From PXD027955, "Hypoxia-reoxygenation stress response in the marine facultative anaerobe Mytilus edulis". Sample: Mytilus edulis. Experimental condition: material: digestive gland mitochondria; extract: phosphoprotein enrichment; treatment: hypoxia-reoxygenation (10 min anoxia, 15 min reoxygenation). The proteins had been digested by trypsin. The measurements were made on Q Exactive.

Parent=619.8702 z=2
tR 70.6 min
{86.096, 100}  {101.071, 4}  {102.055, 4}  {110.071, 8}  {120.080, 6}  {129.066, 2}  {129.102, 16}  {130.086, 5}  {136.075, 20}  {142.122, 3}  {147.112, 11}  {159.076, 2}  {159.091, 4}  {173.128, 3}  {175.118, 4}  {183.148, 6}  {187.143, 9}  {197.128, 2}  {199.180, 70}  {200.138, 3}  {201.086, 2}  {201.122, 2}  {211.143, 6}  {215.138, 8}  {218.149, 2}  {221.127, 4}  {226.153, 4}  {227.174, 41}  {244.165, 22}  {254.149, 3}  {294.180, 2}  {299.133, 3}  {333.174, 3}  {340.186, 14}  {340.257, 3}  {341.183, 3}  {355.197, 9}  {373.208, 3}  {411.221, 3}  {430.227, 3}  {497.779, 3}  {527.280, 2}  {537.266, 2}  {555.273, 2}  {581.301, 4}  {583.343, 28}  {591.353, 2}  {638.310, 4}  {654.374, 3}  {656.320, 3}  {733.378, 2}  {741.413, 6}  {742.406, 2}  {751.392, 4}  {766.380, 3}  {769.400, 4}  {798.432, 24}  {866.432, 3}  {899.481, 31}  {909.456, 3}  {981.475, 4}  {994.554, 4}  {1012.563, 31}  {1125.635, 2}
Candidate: IILTGSAPIEPK
Match confidence: 0.99
Alternatives: -
Modifications: none
Molecular formula: C57H99N13O17
Calculated monoisotopic mass: 1237.7282 Da
Mass error: -1.9 ppm
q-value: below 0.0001
Taxon: Mytilus edulis
What each peak is:
immonium L/I 86.096
immonium E 102.055
y1-18 129.102
y1-17 130.086
y1 147.112
internal TG 159.076
internal PI-28 183.148
internal LT-28 187.143
internal LT-18 197.128
a2 199.180
internal PI 211.143
internal LT 215.138
y2-18 226.153
b2 227.174
y2 244.165
internal PIE 340.186
b3 340.257
y3-18 355.197
y3 373.208
internal APIE 411.221
y10-18^2 497.779
y5 583.343
y6 654.374
y7 741.413
y8 798.432
y9 899.481
y10-18 994.554
y10 1012.563